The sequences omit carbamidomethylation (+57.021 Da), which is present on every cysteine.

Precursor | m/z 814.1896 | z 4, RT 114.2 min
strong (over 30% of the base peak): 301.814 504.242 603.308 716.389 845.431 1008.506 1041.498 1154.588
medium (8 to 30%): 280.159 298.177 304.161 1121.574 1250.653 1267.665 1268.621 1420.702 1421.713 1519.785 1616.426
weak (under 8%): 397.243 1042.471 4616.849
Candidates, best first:
1. TLKEPDIDELLVAPTVVGNQLYELVAEER (90%)
Formula: C145H237N35O49 | Monoisotopic mass: 3252.7129 Da | Intensity explained: 71% | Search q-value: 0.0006 | Protein: Uncharacterized protein (SMACR_08991, A0A8S9A203) | Location: 501-529 | Neutral mass: 3252.729 Da
Explained peaks:
1008.506  y_8
504.242  y_4
845.431  y_7
603.308  y_5
1154.588  b_10
1041.498  b_9
716.389  y_6
1121.574  y_9
1519.785  y_13
1420.702  y_12
1250.653  b_11-NH3
298.177  internal-PTV
1267.665  b_11
304.161  y_2
397.243  internal-PTVV

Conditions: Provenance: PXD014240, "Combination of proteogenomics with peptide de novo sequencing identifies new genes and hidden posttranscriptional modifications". The specimen is from Sordaria macrospora. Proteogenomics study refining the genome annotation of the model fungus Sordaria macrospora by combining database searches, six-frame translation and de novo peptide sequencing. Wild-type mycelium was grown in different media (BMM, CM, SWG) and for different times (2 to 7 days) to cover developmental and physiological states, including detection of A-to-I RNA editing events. Experimental condition: strain: R19027 (wild type); genotype: wild type; genome: PRJNA391581; material: mycelium; time: 7 days; medium: BMM liquid medium; method: trypsin digestion, pH 8. Digestion protease: trypsin.